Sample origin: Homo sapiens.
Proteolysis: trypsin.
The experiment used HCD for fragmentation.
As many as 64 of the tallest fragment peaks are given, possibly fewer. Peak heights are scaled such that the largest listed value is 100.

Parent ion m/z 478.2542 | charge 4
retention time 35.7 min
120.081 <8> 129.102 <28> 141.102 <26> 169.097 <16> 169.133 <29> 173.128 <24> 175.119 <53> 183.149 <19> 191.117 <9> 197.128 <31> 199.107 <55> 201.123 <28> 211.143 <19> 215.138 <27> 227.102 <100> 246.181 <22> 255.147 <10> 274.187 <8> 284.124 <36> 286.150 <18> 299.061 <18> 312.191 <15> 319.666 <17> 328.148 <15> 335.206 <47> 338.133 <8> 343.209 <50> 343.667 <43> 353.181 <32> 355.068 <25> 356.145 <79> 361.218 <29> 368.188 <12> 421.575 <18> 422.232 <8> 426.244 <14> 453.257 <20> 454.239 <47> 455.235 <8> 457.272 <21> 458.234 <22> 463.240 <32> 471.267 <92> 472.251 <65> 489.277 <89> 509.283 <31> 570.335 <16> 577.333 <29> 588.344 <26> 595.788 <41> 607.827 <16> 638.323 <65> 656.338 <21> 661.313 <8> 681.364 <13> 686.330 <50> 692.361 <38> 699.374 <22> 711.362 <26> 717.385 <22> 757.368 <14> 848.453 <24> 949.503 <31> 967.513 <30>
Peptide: ELQREPLTPEEVQSVR
P(correct): 0.99
Modified residues: none
Molecular formula: C81H136N24O29
Monoisotopic mass: 1908.9905 Da
Error: -1.5 ppm
Cleavages seen: 9 of 15
From protein: Anamorsin (CIAPIN1, Q6FI81)
Order not shown by the fragments: E1-R4, P6-T8, P9-E10
Matched peaks: y1 at 175.119, int. PL-CO at 183.149, int. TP at 199.107, int. PL at 211.143, a2 at 215.138, int. EP at 227.102, b4-H2O 2+ at 255.147, y2 at 274.187, int. RE at 286.150, int. PLT at 312.191, b5-H2O 2+ at 319.666, int. TPE at 328.148, int. PEE-H2O at 338.133, y3-H2O at 343.209, b3-H2O at 353.181, int. PEE at 356.145, y3 at 361.218, b6-H2O 2+ at 368.188, y8-H2O 2+ at 463.240, y4-H2O at 471.267, y8 2+ at 472.251, y4 at 489.277, b4-H2O at 509.283, y5-H2O at 570.335, y5 at 588.344, b5-H2O at 638.323, b5 at 656.338, y12 2+ at 692.361, y6-H2O at 699.374, b12 2+ at 711.362, y6 at 717.385, b7-H2O at 848.453, b8-H2O at 949.503, b8 at 967.513